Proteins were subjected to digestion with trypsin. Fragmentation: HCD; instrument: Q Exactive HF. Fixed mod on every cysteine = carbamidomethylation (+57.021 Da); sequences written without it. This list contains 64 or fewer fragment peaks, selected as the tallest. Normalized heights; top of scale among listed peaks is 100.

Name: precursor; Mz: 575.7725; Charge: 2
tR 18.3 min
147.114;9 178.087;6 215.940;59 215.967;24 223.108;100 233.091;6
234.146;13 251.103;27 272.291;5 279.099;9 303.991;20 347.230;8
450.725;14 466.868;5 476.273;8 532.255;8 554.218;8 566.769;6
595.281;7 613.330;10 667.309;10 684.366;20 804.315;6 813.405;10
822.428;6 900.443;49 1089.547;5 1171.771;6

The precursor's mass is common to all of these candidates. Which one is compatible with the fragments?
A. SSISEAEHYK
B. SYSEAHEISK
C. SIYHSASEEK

B, peptide SYSEAHEISK. b and y ions matched: 2 for A, 12 for B and 2 for C.

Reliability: confident, 99%
Assigned peaks: 147.114 y1+; 223.108 a2+; 233.091 b2-H2O+; 234.146 y2+; 251.103 b2+; 347.230 y3+; 450.725 y8++; 476.273 y4+; 532.255 y9++; 566.769 p-H2O++; 613.330 y5+; 684.366 y6+; 804.315 b7+; 813.405 y7+; 900.443 y8+